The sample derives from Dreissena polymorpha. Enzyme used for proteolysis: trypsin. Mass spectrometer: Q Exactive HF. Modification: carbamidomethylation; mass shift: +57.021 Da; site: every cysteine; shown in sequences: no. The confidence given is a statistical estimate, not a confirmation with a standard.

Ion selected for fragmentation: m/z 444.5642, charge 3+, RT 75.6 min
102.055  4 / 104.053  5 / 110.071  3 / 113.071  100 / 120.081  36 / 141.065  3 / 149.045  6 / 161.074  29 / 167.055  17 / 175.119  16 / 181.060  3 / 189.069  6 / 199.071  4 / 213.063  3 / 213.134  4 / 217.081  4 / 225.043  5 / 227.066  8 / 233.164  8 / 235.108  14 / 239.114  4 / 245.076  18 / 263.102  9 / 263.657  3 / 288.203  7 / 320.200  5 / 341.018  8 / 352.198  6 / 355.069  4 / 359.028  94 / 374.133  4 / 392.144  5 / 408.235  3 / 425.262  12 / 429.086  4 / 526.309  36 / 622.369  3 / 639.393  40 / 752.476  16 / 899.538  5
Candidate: GMEDFLLTHIR
Probability correct: 0.99
Calculated monoisotopic mass: 1330.6704 Da | Precursor error: +0.3 ppm | Backbone bonds with an ion: 8 of 10 | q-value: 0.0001 | Measured neutral mass: 1330.671 Da | Order not shown by the fragments: G1-M2, E3-D4
What each peak is:
102.06 immonium E
104.05 immonium M
110.07 immonium H
120.08 immonium F
161.07 a2
175.12 y1
189.07 b2
213.13 y3++
217.08 int ED-CO
227.07 int ED-H2O
235.11 int DF-CO
239.11 int TH
245.08 int ED
263.10 int DF
263.66 y4++
288.20 y2
320.20 y5++
352.20 int LTH
374.13 int EDF-H2O
392.14 int EDF
408.24 y3-NH3
425.26 y3
526.31 y4
622.37 y5-NH3
639.39 y5
752.48 y6
899.54 y7